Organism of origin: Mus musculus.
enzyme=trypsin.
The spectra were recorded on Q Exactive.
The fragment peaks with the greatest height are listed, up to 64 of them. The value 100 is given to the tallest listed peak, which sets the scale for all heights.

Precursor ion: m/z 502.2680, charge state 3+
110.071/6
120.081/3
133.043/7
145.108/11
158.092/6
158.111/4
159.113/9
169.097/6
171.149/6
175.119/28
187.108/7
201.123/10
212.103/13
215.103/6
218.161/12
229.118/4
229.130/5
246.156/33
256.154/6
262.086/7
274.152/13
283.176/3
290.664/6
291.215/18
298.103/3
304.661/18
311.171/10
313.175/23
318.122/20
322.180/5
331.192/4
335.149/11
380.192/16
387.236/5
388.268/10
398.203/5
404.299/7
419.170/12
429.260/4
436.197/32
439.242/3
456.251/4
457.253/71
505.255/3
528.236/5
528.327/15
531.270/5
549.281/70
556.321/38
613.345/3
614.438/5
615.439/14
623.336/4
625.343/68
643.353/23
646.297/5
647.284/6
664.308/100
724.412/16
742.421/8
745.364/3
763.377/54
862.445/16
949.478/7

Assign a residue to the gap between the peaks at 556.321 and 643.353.
Here the gap is 87.032, a match for serine (S) with its residue mass of 87.032.

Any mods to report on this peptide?
Yes (an iTRAQ 4-plex tag on the N-terminus and carbamidomethylation on C11).

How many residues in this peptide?
Residue count: 12.

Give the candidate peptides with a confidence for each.
[iTRAQ4plex]-TPNVSVVDLTC[Carbamidomethyl]R [0.99]

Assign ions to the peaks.
175.12 = y1+; 335.15 = y2+; 436.20 = y3+; 549.28 = y4+; 664.31 = y5+; 763.38 = y6+; 862.45 = y7+; 949.48 = y8+; 246.16 = b1+; 457.25 = b3+; 556.32 = b4+; 643.35 = b5+; 742.42 = b6+; 158.09 = y1-NH3+; 318.12 = y2-NH3+; 419.17 = y3-NH3+; 531.27 = y4-H2O+; 646.30 = y5-H2O+; 647.28 = y5-NH3+; 745.36 = y6-H2O+; 439.24 = b3-H2O+; 625.34 = b5-H2O+; 724.41 = b6-H2O+; 218.16 = a1+; 429.26 = a3+; 528.33 = a4+; 159.11 = internal VS-CO; 169.10 = internal VS-H2O; 187.11 = internal VS; 201.12 = internal DL-CO; 212.10 = internal PN; 215.10 = internal VD; 229.12 = internal DL; 262.09 = internal TC[Carbamidomethyl]; 311.17 = internal PNV; 398.20 = internal PNVS; 133.04 = Imm-C(cam); 145.11 = tag ion

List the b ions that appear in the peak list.
b1, b3, b4, b5 and b6.

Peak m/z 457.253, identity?
The ion observed at m/z 457.253 is b3+. It represents the first 3 residues (TPN), charge 1+.